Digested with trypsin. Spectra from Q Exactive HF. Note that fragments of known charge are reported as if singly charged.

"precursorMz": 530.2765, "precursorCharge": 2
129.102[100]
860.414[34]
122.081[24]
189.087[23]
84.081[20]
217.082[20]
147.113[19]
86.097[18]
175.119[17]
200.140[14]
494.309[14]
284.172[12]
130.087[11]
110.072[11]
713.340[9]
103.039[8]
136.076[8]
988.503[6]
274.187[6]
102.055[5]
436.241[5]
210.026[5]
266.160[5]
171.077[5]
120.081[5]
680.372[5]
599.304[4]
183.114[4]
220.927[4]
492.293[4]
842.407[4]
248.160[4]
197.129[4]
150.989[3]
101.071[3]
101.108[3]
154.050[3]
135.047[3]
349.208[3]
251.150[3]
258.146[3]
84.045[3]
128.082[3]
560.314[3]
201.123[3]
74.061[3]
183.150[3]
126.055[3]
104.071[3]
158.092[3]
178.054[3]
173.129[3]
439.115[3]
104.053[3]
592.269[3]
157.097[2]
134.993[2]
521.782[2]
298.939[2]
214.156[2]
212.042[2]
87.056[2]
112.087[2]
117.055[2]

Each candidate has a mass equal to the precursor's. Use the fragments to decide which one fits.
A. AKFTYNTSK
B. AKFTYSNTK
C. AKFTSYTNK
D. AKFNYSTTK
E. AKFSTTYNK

D: AKFNYSTTK.

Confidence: 0.99
Ion assignments:
m/z 74.061: imm T
m/z 84.081: imm K-NH3
m/z 87.056: imm N
m/z 101.108: imm K
m/z 120.081: imm F
m/z 129.102: y1-H2O
m/z 130.087: y1-NH3
m/z 136.076: imm Y
m/z 147.113: y1
m/z 183.114: b2-NH3
m/z 200.140: b2
m/z 248.160: y2
m/z 349.208: y3
m/z 436.241: y4
m/z 599.304: y5
m/z 713.340: y6
m/z 842.407: y7-H2O
m/z 860.414: y7
m/z 988.503: y8